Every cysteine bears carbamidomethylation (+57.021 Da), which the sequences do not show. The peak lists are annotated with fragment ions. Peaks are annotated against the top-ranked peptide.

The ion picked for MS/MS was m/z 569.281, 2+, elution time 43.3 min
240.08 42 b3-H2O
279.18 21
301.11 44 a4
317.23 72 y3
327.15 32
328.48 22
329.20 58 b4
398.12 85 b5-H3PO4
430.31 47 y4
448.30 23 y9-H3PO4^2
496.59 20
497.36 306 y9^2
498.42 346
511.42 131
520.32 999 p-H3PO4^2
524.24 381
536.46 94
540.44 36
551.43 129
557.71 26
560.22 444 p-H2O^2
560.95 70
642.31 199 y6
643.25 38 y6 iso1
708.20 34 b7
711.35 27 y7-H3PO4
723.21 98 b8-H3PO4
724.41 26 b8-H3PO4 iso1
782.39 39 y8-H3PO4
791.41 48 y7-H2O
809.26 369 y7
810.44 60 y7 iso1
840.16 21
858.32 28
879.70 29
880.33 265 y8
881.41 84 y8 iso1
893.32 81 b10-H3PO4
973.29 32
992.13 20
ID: GSLAS(+79.97)PDLGLK
Probability: 99%
PTMs: phosphorylation on S5
Molecular formula: C46H81N12O19P
Matched intensity: 71%
Bond coverage: 6 of 10
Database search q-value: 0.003
Organism: Mus musculus
Precursor neutral mass: 1136.547 Da
Stretches of unproven order: G1-S2, P6-D7, G9-K11

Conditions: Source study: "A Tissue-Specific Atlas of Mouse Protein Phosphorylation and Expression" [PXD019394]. The sample was prepared from Mus musculus. Recorded for this sample: run type: fraction series; material: testis; extract: phosphopeptides, SCX-IMAC enrichment; fraction: 4. The digest was prepared with trypsin. Spectra were recorded on LTQ Orbitrap using CID fragmentation. Low-resolution MS/MS; allow 0.5 m/z on fragment masses.